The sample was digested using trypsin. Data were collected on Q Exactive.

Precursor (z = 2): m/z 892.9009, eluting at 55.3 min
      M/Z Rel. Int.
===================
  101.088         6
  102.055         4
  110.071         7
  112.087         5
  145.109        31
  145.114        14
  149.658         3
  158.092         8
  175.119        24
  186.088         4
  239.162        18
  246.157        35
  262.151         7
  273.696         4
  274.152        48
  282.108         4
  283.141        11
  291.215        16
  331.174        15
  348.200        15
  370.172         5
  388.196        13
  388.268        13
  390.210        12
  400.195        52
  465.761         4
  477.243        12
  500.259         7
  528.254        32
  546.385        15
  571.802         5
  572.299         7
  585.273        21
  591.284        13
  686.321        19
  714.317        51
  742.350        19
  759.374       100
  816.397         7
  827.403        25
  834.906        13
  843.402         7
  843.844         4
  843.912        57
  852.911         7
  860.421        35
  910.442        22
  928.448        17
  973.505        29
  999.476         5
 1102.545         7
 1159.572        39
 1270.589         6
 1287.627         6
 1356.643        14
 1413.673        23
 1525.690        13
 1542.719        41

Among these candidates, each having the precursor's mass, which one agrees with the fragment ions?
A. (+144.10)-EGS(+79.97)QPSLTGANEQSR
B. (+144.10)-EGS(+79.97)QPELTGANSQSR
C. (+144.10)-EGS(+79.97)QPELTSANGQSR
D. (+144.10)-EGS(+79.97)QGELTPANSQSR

Choice D, (+144.10)-EGS(+79.97)QGELTPANSQSR. Matched b and y ions by option: 7 for A, 9 for B, 7 for C and 13 for D.

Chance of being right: 0.99
Explained peaks: 759.374 y7 | 843.912 p-H3PO4^2+ | 400.195 b3-H3PO4 | 714.317 b6-H3PO4 | 274.152 b1 | 1159.572 y11 | 860.421 y8 | 246.157 a1 | 528.254 b4-H3PO4 | 145.109 intact tag | 973.505 y9 | 827.403 b7-H3PO4 | 175.119 y1 | 1413.673 y14-H3PO4 | 585.273 b5-H3PO4 | 742.350 y7-NH3 | 928.448 b8-H3PO4 | 331.174 b2 | 1356.643 y13-H3PO4 | 591.284 y5 | 477.243 y4 | 390.210 y3 | 283.141 int. PAN | 158.092 y1-NH3 | 1102.545 y10 | 262.151 y2 | 843.402 y8-NH3 | 1287.627 y12 | 112.087 immonium R-NH3 | 370.172 int. PANS | 102.055 immonium E | 186.088 int. QG